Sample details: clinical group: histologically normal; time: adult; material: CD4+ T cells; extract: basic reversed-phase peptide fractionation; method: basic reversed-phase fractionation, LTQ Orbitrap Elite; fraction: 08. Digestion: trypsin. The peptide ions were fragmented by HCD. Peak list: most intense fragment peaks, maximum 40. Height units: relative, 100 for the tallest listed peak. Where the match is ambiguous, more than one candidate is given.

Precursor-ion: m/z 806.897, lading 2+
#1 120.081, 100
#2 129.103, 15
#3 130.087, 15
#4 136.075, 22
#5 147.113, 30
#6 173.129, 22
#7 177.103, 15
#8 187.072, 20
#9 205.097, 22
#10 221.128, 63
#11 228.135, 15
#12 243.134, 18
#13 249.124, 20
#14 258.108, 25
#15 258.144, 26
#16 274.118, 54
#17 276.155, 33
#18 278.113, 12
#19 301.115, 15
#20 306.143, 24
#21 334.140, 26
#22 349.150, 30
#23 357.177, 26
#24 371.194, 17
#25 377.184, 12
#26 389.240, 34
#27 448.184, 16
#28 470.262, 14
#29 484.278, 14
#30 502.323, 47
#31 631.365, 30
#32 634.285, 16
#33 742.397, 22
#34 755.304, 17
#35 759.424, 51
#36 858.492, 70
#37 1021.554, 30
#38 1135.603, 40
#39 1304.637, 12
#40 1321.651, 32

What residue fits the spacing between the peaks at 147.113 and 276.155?
Between the peaks lies a gap of 129.042, matching glutamate (E), for which the residue mass is 129.043.

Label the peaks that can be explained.
147.113 (y1+ +K), 276.155 (y2+ +E), 389.240 (y3+ +L), 502.323 (y4+ +L), 631.365 (y5+ +E), 759.424 (y6+ +Q), 858.492 (y7+ +V), 1021.554 (y8+ +Y), 1135.603 (y9+ +N), 1321.651 (y11+ +GE), 349.150 (b3+ +(carb)-TFG), 755.304 (b6+ +ENY), 129.103 (y1-H2O+), 130.087 (y1-NH3+), 258.144 (y2-H2O+), 742.397 (y6-NH3+), 1304.637 (y11-NH3+), 274.118 (b2-H2O+), 177.103 (internal FG-CO), 187.072 (internal GE), 205.097 (internal FG), 228.135 (internal VQ), 243.134 (internal EL), 258.108 (internal QE), 278.113 (internal NY), 301.115 (internal GEN), 334.140 (internal FGE), 357.177 (internal VQE), 371.194 (internal QEL), 377.184 (internal NYV), 448.184 (internal FGEN), 470.262 (internal VQEL), 484.278 (internal QELL), 120.081 (imm(F)), 136.075 (imm(Y))

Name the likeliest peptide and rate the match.
(carb)-TFGENYVQELLEK
Reliability: 0.99